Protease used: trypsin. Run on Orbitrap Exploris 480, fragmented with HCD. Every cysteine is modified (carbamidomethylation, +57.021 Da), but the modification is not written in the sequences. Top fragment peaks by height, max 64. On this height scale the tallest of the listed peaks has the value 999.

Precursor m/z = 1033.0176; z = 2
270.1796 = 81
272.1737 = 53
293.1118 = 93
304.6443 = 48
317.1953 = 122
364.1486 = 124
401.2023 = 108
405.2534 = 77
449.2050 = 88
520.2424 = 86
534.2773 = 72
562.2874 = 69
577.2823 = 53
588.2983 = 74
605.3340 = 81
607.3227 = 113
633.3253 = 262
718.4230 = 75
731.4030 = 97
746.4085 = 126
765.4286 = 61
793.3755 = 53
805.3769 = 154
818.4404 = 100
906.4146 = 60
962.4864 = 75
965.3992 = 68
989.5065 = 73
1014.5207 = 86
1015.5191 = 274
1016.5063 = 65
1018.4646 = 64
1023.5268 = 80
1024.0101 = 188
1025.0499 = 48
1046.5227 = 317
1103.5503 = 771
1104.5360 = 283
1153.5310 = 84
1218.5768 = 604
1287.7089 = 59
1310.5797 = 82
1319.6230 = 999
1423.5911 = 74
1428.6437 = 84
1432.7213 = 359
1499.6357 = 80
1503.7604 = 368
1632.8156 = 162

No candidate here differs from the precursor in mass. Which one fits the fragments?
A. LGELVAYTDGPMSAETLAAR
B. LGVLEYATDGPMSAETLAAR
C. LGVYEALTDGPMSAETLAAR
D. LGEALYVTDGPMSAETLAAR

Answer C: LGVYEALTDGPMSAETLAAR.

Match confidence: 0.99
Peaks accounted for: [(270.1796, "b3"), (293.1118, "internal-YE"), (317.1953, "y3"), (364.1486, "internal-YEA"), (401.2023, "internal-ALTD"), (449.2050, "internal-GVYE"), (562.2874, "b5"), (605.3340, "a6"), (633.3253, "b6"), (731.4030, "y7"), (746.4085, "b7"), (818.4404, "y8"), (962.4864, "b9"), (1024.0101, "precursor-H2O++"), (1046.5227, "y10"), (1103.5503, "y11"), (1218.5768, "y12"), (1319.6230, "y13"), (1432.7213, "y14"), (1503.7604, "y15"), (1632.8156, "y16")]